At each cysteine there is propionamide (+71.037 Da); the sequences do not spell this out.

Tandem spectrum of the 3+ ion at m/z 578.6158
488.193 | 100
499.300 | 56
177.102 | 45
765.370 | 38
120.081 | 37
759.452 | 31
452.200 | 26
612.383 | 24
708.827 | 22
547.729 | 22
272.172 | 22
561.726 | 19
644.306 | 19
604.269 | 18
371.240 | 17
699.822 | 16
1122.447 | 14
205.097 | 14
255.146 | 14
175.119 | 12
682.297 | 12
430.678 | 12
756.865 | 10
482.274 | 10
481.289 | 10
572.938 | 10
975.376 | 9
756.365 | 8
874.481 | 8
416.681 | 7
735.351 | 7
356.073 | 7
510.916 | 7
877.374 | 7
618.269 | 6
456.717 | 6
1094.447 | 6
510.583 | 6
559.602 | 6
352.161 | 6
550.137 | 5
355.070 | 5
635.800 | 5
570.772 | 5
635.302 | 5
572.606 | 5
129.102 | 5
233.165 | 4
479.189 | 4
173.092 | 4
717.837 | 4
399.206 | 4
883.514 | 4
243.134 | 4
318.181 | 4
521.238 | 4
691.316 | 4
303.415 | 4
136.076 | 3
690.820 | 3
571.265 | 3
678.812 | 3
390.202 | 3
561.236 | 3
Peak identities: 175.119 (y1+ +R) | 272.172 (y2+ +P) | 371.240 (y3+ +V) | 499.300 (y4+ +Q) | 612.383 (y5+ +I) | 759.452 (y6+ +F) | 874.481 (y7+ +D) | 521.238 (y8++ +E[+37.9559]) | 570.772 (y9++ +V) | 644.306 (y10++ +F) | 708.827 (y11++ +E) | 765.370 (y12++ +L) | 510.583 (y12+++) | 205.097 (b2+ +GF) | 318.181 (b3+ +L) | 975.376 (b8+) | 1122.447 (b9+ +F) | 255.146 (y2-NH3+) | 481.289 (y4-H2O+) | 482.274 (y4-NH3+) | 635.302 (y10-H2O++) | 635.800 (y10-NH3++) | 699.822 (y11-H2O++) | 756.365 (y12-H2O++) | 756.865 (y12-NH3++) | 177.102 (a2+) | 572.606 (precursor-H2O+++) | 572.938 (precursor-NH3+++) | 243.134 (internal-LE) | 390.202 (internal-FLE) | 120.081 (Imm-F) | 510.916 (y12+++ isotope)
Peptide: GFLEFVEDFIQVPR, carrying a potassium ion in place of a proton (+37.956 Da) at an undetermined site - 0.90
Taxon: Homo sapiens

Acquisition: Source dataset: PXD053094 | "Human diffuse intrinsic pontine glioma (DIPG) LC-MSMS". The sample was sourced from Homo sapiens. Sample details: material: anti-Flag immunoprecipitate from whole-cell lysate; extract: Flag affinity pull-down, SDS-PAGE gel bands. The proteins had been digested by trypsin. Peptides were fragmented with HCD and the spectra were recorded on Q Exactive HF.